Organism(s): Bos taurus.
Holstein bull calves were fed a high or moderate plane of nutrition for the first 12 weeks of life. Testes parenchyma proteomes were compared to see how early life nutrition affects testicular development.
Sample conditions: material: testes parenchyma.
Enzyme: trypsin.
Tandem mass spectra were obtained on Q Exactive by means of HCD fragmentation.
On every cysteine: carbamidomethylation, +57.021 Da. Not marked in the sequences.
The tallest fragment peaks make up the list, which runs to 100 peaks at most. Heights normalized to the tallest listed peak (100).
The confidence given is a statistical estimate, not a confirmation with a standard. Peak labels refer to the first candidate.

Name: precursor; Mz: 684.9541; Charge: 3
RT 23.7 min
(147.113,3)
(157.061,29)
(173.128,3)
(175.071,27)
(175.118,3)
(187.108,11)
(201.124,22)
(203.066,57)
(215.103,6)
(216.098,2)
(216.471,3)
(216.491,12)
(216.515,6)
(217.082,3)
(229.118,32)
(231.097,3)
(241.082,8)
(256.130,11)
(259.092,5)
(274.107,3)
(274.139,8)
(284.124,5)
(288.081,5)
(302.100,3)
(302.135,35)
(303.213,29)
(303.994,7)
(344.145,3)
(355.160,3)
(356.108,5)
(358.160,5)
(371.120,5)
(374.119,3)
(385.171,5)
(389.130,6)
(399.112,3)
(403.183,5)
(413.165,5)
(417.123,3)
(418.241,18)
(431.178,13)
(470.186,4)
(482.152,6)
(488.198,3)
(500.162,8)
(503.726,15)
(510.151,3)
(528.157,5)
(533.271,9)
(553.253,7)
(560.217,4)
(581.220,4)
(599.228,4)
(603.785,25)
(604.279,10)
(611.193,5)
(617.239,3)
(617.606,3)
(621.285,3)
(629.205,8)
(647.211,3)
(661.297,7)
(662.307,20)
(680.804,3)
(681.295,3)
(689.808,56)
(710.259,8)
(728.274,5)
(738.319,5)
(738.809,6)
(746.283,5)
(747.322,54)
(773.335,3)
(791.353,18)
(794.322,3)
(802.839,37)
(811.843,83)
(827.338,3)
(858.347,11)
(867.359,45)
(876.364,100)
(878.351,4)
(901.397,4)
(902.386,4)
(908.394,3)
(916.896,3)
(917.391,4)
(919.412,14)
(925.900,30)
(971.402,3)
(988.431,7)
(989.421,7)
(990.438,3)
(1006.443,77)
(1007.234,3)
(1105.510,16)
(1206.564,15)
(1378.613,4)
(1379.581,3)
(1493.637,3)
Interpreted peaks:
- 147.113: y1 +K
- 303.213: y2 +R
- 418.241: y3 +D
- 533.271: y4 +D
- 662.307: y5 +E
- 791.353: y6 +E
- 919.412: y7 +Q
- 1006.443: y8 +S
- 503.726: y8++
- 1105.510: y9 +V
- 1206.564: y10 +T
- 603.785: y10++
- 661.297: y11++ +D
- 1378.613: y12 +G
- 689.808: y12++
- 1493.637: y13 +D
- 747.322: y13++
- 811.843: y14++ +E
- 876.364: y15++ +E
- 925.900: y16++ +V
- 617.606: y16+++
- 203.066: b2 +SD
- 302.135: b3 +V
- 431.178: b4 +E
- 560.217: b5 +E
- 901.397: y7-H2O
- 902.386: y7-NH3
- 988.431: y8-H2O
- 989.421: y8-NH3
- 680.804: y12-H2O++
- 681.295: y12-NH3++
- 738.319: y13-H2O++
- 738.809: y13-NH3++
- 802.839: y14-H2O++
- 867.359: y15-H2O++
- 916.896: y16-H2O++
- 917.391: y16-NH3++
- 284.124: b3-H2O
- 413.165: b4-H2O
- 175.071: a2
- 274.139: a3
- 403.183: a4
- 173.128: internal TV-CO
- 187.108: internal VS
- 201.124: internal TV
- 215.103: internal DV
- 216.098: internal SQ
- 217.082: internal DT
- 229.118: internal VE
- 231.097: internal EE-CO
- 241.082: internal EE-H2O
- 259.092: internal EE
- 288.081: internal DGD
- 302.100: internal EDG
- 344.145: internal DVE
- 356.108: internal EED-H2O
- 358.160: internal VEE
- 374.119: internal EED
- 389.130: internal DGDT
- 417.123: internal EDGD
Assignment: SDVEEDGDTVSQEEDDRK - confident, 99%
Molecular formula: C79H125N23O41; Intensity explained: 82%; Protein match: Calnexin (CANX, A7Z066); Protein positions: 555-572; Precursor neutral mass: 2051.840 Da; Order not fixed by the main ion series: S1-D2